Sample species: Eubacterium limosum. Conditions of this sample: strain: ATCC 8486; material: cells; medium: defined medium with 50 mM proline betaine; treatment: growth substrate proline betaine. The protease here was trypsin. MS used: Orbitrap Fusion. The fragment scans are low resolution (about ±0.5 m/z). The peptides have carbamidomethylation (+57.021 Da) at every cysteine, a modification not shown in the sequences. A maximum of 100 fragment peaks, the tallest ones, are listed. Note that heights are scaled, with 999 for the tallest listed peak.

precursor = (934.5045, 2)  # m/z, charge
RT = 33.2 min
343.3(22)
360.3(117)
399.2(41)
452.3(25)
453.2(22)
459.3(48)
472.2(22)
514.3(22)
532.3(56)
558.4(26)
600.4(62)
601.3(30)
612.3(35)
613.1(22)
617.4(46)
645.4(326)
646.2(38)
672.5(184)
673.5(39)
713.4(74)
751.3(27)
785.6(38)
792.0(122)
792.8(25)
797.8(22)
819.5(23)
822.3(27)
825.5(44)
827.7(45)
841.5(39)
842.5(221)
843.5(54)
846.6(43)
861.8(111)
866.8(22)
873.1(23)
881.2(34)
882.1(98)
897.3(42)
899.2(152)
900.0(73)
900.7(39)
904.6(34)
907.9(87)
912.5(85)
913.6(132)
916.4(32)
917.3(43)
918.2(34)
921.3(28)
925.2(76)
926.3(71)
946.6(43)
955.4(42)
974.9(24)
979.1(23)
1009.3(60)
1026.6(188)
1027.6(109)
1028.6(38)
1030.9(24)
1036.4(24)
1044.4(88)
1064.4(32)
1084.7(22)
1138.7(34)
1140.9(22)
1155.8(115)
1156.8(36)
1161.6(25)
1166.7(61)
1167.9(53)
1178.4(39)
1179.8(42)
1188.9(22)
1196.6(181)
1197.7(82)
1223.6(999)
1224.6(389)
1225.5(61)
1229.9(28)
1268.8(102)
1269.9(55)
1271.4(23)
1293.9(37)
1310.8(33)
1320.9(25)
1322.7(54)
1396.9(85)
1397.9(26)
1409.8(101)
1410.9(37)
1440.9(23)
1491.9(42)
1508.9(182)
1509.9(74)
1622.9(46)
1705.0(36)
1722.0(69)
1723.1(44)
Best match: DVAWQIQNAGINVVNVK 0.99
Elemental formula: C83H134N24O25; Precursor error: -0.4 ppm; Cleavages seen: 14 of 16; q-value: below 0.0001; Protein: DNA-directed RNA polymerase subunit beta (rpoB, A0AAC9W5P9); Taxon: Eubacterium limosum
Annotated peaks:
mz,ion
343.3,y3-17
360.3,y3
459.3,y4
472.2,b4
558.4,y5
600.4,b5
601.3,b5 isotope
672.5,y6
673.5,y6 isotope
713.4,b6
785.6,y7
792.0,y14^2+
825.5,y8-17
841.5,b7
842.5,y8
843.5,y8 isotope
913.6,y9
1026.6,b9
1138.7,y11-17
1155.8,y11
1156.8,y11 isotope
1196.6,b11
1197.7,b11 isotope
1268.8,y12
1269.9,y12 isotope
1310.8,b12
1396.9,y13
1397.9,y13 isotope
1409.8,b13
1410.9,b13 isotope
1491.9,b14-17
1508.9,b14
1509.9,b14 isotope
1622.9,b15
1705.0,b16-17
1722.0,b16
1723.1,b16 isotope